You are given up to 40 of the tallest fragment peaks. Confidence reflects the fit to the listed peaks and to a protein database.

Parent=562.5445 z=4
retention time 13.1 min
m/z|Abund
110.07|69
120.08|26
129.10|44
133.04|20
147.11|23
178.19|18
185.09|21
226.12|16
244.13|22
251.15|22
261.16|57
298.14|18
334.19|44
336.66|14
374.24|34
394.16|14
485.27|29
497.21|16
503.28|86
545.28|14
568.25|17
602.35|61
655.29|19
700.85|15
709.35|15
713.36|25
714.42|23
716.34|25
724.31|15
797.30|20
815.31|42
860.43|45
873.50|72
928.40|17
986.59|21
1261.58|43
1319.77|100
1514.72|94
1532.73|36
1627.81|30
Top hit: DPFHASC(+57.02)LPVHIGTLVELNK
Est. probability: 0.99
PTMs: carbamidomethylation on C7 | Formula: C101H159N27O29S | Calculated monoisotopic mass: 2246.1518 Da | Explained intensity: 83% | Order taken from the database: D1-H4, P9-H11
Identified fragments:
m/z 110.07: H immonium
m/z 120.08: F immonium
m/z 129.10: y1-H2O
m/z 133.04: C(cam) immonium
m/z 147.11: y1
m/z 185.09: a2
m/z 244.13: y2-NH3
m/z 251.15: int. HI
m/z 261.16: y2
m/z 334.19: int. PVH
m/z 374.24: y3
m/z 485.27: y4-H2O
m/z 497.21: b4
m/z 503.28: y4
m/z 568.25: b5
m/z 602.35: y5
m/z 655.29: b6
m/z 716.34: b13^2
m/z 797.30: b7-H2O
m/z 815.31: b7
m/z 873.50: y8
m/z 928.40: b8
m/z 986.59: y9
m/z 1261.58: b11
m/z 1319.77: y12
m/z 1514.72: b14-H2O
m/z 1532.73: b14
m/z 1627.81: b15-H2O

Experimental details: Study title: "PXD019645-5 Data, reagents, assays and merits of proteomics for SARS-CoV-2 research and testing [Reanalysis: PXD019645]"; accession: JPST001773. Digest: trypsin. Instrument: Orbitrap Fusion Lumos.